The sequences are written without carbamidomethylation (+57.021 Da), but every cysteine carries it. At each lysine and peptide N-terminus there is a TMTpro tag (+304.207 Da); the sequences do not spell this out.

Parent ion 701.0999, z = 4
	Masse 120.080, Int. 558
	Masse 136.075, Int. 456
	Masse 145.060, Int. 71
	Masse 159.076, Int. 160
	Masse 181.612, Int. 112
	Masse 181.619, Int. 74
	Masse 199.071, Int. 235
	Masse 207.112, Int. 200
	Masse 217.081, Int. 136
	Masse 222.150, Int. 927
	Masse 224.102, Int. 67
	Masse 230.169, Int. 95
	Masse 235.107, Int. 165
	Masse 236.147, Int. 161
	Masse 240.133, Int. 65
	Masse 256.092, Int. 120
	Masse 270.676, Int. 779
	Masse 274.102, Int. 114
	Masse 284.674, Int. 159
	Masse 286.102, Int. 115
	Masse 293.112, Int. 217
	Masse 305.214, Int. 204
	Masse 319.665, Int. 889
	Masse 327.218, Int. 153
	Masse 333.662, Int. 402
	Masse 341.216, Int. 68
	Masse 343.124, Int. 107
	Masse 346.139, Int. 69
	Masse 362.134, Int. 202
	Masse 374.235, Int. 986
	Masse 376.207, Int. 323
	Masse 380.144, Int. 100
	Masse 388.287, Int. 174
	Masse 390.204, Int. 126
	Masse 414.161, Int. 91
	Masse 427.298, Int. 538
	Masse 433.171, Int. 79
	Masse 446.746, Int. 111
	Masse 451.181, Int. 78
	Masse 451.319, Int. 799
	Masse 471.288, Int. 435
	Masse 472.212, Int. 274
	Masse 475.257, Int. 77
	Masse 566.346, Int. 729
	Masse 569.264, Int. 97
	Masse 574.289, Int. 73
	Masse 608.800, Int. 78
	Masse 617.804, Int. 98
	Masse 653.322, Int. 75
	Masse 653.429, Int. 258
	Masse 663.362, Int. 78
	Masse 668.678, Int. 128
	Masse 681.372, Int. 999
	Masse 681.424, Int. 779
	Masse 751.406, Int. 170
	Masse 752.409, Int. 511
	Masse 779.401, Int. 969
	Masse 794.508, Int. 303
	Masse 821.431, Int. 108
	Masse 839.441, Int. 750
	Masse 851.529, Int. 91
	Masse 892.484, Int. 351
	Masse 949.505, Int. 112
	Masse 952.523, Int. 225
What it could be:
* S(ph)PPLIGSESAYESFLSADDK | secure
PTMs: phosphorylation on S1 | Formula: C109[13C]14H192N23[15N]4O44P | Theoretical neutral mass: 2800.3705 Da | Mass error: -0.0 ppm | Bond coverage: 11 of 19 | From protein: Microtubule-associated protein 1B (MAP1B, P46821) | Residues: 1400-1419 | Species: Homo sapiens | Measured neutral mass: 2800.370 Da
Assigned peaks:
120.080  immonium F
136.075  immonium Y
145.060  int(GS)
159.076  int(SA)
199.071  int(SE-H2O)
207.112  int(AY-CO)
217.081  int(SE)
235.107  int(AY)
256.092  int(GSE-H2O)
274.102  int(GSE)
293.112  int(YE)
305.214  cleaved tag
362.134  int(YES-H2O)
380.144  int(YES)
451.181  int(ESAY)
451.319  y1
471.288  b2-H3PO4
472.212  b1
566.346  y2
569.264  b2
663.362  y3-H2O
681.372  y3
681.424  b4-H3PO4
751.406  a4
752.409  y4
779.401  b4
794.508  b5-H3PO4
821.431  y5-H2O
839.441  y5
851.529  b6-H3PO4
892.484  b5
949.505  b6
952.523  y6

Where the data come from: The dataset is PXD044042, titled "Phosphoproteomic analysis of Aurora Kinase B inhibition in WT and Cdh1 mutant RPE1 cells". Material from Homo sapiens was analysed. Conditions of this sample: strain: RPE1; material: cells; tmt mix: wild type and Cdh1 mutant, barasertib and untreated. Digestion: trypsin. Spectra were acquired by HCD fragmentation; the instrument was Orbitrap Eclipse.